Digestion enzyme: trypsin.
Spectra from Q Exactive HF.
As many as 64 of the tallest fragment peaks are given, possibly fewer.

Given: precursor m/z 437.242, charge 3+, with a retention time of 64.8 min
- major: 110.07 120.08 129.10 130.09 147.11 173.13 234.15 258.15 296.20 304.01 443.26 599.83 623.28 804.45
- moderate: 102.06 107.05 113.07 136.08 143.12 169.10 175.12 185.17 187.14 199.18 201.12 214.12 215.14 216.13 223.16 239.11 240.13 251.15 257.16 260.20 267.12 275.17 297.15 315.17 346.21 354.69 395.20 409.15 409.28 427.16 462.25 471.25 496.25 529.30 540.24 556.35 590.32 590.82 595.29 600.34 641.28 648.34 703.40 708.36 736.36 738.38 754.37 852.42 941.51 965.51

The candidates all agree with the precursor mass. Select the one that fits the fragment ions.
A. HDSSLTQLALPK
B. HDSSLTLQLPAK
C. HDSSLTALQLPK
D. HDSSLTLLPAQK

Best fit: D

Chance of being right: 99%
Interpreted peaks:
  110.07 imm(H)
  129.10 y1-H2O
  130.09 y1-NH3
  147.11 y1
  257.16 y2-H2O
  258.15 y2-NH3
  275.17 y2
  297.15 int PAQ
  346.21 y3
  409.15 b4-H2O
  427.16 b4
  443.26 y4
  540.24 b5
  556.35 y5
  623.28 b6-H2O
  641.28 b6
  736.36 b7-H2O
  754.37 b7